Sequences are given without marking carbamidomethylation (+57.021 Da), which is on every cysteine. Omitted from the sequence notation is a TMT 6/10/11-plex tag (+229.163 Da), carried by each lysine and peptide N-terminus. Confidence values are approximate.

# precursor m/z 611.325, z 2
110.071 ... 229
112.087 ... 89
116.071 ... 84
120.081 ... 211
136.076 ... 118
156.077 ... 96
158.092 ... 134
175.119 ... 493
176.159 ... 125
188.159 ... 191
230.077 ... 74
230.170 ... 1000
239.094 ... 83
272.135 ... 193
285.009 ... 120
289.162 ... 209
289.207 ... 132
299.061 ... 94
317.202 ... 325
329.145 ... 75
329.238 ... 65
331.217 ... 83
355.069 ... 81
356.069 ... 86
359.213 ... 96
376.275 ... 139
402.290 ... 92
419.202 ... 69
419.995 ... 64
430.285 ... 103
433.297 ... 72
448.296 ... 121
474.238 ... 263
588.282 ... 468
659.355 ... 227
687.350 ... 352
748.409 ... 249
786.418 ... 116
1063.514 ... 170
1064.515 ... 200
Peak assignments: 175.119 y1, 289.162 y2, 748.409 y6, 359.213 b1, 474.238 b2, 588.282 b3, 687.350 b4, 786.418 b5, 158.092 y1-NH3, 272.135 y2-NH3, 419.202 y3-NH3, 331.217 a1, 659.355 a4, 230.077 internal N(deam)N, 329.145 internal N(deam)NV, 112.087 imm(R-NH3), 120.081 imm(F), 230.170 tag ion
Candidates, best first: {"EN(deam)NVVFNR": "99%"}
PTMs: deamidation on N2
Chemical formula: C50[13C]4H85N14[15N]O17
Monoisotopic mass: 1220.6352 Da
Share of listed intensity explained: 61%
Bonds covered: 7 of 7
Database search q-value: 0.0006
Source protein: Mitochondrial import inner membrane translocase subunit TIM44 (TIMM44, O43615)
Residues: 250-257
Protein's organism: Homo sapiens
Measured neutral mass: 1220.635 Da

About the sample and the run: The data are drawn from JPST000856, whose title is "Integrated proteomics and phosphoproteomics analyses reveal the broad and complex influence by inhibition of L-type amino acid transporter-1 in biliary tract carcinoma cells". Organism: Homo sapiens. Cells treated with JPH203 for 1 day; proteins digested, TMT-labelled, phosphopeptides enriched by immobilized metal affinity chromatography (IMAC) or whole proteome analysed; fractionated; LC-MS/MS on Q Exactive with MS2-based TMT quantitation. Recorded for this sample: strain: KKU-100; material: biliary tract cancer cells; extract: whole proteome. Digestion of the proteins employed trypsin. Spectra from Q Exactive.